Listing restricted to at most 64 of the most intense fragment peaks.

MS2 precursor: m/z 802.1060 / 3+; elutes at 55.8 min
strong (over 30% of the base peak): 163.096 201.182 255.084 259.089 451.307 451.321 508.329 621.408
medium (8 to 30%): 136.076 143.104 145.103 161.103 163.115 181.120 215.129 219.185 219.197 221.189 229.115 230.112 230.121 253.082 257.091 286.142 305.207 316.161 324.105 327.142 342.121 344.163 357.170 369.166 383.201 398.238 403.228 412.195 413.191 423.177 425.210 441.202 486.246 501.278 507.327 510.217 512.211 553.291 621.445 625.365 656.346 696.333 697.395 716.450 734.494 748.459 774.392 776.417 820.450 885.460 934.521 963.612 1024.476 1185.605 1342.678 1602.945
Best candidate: TQTGIEGLNIAEDVTQLIGK(+304.21)
Posterior probability: 60%
Measured neutral mass: 2403.296 Da
Annotated peaks:
mz,ion
230.112,b2+
451.321,y1+
734.494,y4+
963.612,y6+

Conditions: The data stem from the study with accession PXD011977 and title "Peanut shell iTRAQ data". Organism(s): Arachis hypogaea. The sample: run type: fraction series; material: shell; extract: high-pH reversed-phase peptide fraction; itraq channels: mixed treatment conditions. The sample was digested using trypsin. The spectra were recorded on TripleTOF 5600.